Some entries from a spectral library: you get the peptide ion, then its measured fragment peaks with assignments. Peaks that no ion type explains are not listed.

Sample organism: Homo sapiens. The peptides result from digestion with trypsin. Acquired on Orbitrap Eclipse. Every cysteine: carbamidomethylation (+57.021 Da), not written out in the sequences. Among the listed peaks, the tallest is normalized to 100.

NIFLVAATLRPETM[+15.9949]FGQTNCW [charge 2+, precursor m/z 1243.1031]
#1 {1099.663, 100} b10
#2 {375.203, 89} b3
#3 {228.134, 53} b2
#4 {200.139, 43} a2
#5 {488.286, 40} b4
#6 {365.129, 39} y2
#7 {1834.854, 36} y16-CH4SO
#8 {1898.862, 24} y16
#9 {275.081, 21} NC internal
#10 {261.159, 19} IF internal
#11 {1478.647, 19} y12-CH4SO
#12 {1763.823, 19} y15-CH4SO
#13 {1542.641, 17} y12
#14 {1756.777, 17} y14
#15 {1325.761, 16} b12
#16 {1071.664, 16} a10
#17 {1827.809, 15} y15
#18 {587.352, 14} b5
#19 {1386.548, 14} y11
#20 {120.080, 14} imm F
#21 {1591.726, 13} y13-CH4SO
#22 {1905.987, 12} b17
#23 {1933.926, 12} y17-CH4SO
#24 {658.397, 11} b6
#25 {347.117, 10} y2-H2O
#26 {1655.723, 10} y13
#27 {1322.543, 10} y11-CH4SO
#28 {1369.505, 9} y11-NH3
#29 {479.171, 9} y3
#30 {1841.988, 9} b17-CH4SO
#31 {360.229, 8} FLV internal
#32 {1720.885, 8} b15
#33 {233.164, 8} IF-CO internal
#34 {1777.930, 8} b16
#35 {812.462, 8} b8-H2O
#36 {1997.951, 8} y17
#37 {133.042, 8} imm C(cam)
#38 {1297.761, 8} a12
#39 {570.326, 8} b5-NH3
#40 {641.370, 7} b6-NH3
#41 {376.127, 7} TNC internal
#42 {729.430, 6} b7
#43 {912.366, 6} y7
#44 {712.403, 6} b7-NH3
#45 {471.261, 6} b4-NH3
#46 {708.281, 5} y5
#47 {460.293, 5} a4
#48 {1525.624, 5} y12-NH3
#49 {1426.803, 5} b13
#50 {830.466, 5} b8
#51 {358.176, 5} b3-NH3
#52 {347.208, 5} a3
#53 {1081.650, 4} b10-H2O
#54 {580.214, 4} y4
#55 {563.186, 4} y4-NH3
Est. probability: 99%